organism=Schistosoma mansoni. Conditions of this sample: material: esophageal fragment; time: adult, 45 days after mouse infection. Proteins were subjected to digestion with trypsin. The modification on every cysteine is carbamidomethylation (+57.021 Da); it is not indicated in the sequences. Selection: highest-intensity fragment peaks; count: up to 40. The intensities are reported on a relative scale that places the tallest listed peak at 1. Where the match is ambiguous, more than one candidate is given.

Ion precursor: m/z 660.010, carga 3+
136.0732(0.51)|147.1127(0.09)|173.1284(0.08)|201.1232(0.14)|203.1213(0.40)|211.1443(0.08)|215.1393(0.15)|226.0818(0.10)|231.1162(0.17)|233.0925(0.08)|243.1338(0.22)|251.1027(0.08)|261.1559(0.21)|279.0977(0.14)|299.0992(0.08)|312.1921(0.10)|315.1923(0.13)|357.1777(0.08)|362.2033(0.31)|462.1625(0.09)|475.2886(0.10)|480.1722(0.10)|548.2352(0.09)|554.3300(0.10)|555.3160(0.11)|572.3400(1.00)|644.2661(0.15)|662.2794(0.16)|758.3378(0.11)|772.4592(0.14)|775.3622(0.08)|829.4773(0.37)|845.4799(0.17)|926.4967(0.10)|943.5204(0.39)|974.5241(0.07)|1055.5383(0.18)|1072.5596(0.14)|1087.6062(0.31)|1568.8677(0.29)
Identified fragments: 136.07 imm. Y, 147.11 y1, 173.13 int(SL-CO), 201.12 int(SL), 211.14 int(PL), 215.14 int(LT), 243.13 int(LE), 251.10 a2, 261.16 y2, 279.10 b2, 312.19 int(PLT), 357.18 int(LEN), 362.20 y3, 462.16 b4-H2O, 475.29 y4, 480.17 b4, 554.33 y5-H2O, 555.32 y5-NH3, 572.34 y5, 662.28 b6-H2O, 772.46 y7, 775.36 b7-H2O, 829.48 y8, 926.50 y9-NH3, 943.52 y9, 1055.54 y10-NH3, 1072.56 y10
Leading candidate: YDNSLSILENGLSPLTNK (confidence 0.99)
Modifications: none | Intensity explained: 71% | Backbone bonds with an ion: 11 of 17 | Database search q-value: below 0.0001 | Measured neutral mass: 1977.008 Da | Order not shown by the fragments: Y1-D2, N3-S4, L5-L8, L12-S13